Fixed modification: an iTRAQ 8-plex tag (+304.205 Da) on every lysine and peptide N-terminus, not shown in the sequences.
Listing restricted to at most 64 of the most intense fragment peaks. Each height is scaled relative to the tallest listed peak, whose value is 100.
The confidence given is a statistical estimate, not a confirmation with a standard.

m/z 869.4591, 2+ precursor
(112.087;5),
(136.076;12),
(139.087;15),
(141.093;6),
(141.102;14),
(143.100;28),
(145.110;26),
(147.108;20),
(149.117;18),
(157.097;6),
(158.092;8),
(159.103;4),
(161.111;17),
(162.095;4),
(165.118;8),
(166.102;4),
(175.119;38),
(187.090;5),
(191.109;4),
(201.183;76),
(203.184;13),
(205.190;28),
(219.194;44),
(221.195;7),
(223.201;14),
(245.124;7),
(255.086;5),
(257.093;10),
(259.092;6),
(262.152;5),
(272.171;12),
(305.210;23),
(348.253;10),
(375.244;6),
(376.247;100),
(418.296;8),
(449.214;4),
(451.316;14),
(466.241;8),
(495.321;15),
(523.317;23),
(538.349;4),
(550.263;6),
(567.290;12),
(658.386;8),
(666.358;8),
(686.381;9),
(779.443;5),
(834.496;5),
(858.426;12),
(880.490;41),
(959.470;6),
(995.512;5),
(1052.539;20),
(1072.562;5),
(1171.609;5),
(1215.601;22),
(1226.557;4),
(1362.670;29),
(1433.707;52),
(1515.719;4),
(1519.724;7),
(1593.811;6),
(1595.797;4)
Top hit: AFYGDTLVTGFSR (99%)
Modifications: only the fixed ones; Explained intensity: 47%; Cleavages seen: 11 of 12; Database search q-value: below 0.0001; Order taken from the database: G10-F11
Assigned peaks: 112.087 -> immonium R-NH3; 136.076 -> immonium Y; 158.092 -> y1-NH3; 175.119 -> y1; 245.124 -> y2-NH3; 262.152 -> y2; 305.210 -> cleaved tag; 348.253 -> a1; 376.247 -> b1; 449.214 -> y4-NH3; 466.241 -> y4; 495.321 -> a2; 523.317 -> b2; 550.263 -> y5-NH3; 567.290 -> y5; 658.386 -> a3; 666.358 -> y6; 686.381 -> b3; 779.443 -> y7; 858.426 -> b5; 880.490 -> y8; 959.470 -> b6; 995.512 -> y9; 1052.539 -> y10; 1072.562 -> b7; 1215.601 -> y11; 1362.670 -> y12

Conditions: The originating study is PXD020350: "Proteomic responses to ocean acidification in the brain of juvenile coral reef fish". The sample originates from Acanthochromis polyacanthus. Sample details: material: whole brain; time: juvenile, 5 weeks old; extract: protein, tryptic peptides, SCX fractionated; mixed channels: control and elevated CO2 (short-term, long-term, inter-generational) for sensitive and tolerant parental phenotypes. Peptides were generated by digestion with trypsin. MS used: Q Exactive HF.